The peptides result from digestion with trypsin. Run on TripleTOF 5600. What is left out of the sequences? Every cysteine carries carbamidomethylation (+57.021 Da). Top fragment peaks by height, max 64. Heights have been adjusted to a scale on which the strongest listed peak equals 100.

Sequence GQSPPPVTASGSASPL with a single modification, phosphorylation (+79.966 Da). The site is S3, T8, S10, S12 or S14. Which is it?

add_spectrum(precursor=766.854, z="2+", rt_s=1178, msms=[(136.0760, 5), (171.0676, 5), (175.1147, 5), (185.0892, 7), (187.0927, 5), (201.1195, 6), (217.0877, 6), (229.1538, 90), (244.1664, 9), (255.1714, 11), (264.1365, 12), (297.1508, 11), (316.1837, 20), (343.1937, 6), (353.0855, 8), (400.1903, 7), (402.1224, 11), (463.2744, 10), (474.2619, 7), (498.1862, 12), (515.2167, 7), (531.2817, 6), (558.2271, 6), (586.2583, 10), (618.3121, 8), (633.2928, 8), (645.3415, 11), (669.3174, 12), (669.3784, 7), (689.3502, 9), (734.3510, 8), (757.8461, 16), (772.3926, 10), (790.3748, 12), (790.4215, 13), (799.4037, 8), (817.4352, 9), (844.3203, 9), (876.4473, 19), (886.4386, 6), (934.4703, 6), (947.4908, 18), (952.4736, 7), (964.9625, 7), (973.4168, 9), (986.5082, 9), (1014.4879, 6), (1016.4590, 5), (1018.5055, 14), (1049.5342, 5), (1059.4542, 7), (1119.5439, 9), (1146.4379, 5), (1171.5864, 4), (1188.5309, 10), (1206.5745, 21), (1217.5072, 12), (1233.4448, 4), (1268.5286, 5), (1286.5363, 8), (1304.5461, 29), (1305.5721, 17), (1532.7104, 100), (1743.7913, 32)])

The location is S3: GQS[Phospho]PPPVTASGSASPL. The observation of b3 at 353.0855 and y11 at 986.5082 is consistent with S3 and inconsistent with T8. The ion evidence from b3 at 353.0855, y8 at 689.3502 and y11 at 986.5082 matches a modified S3 and not a modification on S10. Ion evidence (b3 at 353.0855, y8 at 689.3502 and y11 at 986.5082) fits S3, not S12.

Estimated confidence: 0.98
Peak identities: y2 (229.1538), y3 (316.1837), b3 (353.0855), y5 (474.2619), y6 (531.2817), y7 (618.3121), b7-H3PO4 (645.3415), y8 (689.3502), prec-H2O++ (757.8461), y9-H2O (772.3926), b9-H3PO4 (817.4352), y11 (986.5082), b11 (1059.4542), b13-H3PO4 (1119.5439), b14-H3PO4 (1206.5745), b13 (1217.5072), b14-H2O (1286.5363), b14 (1304.5461)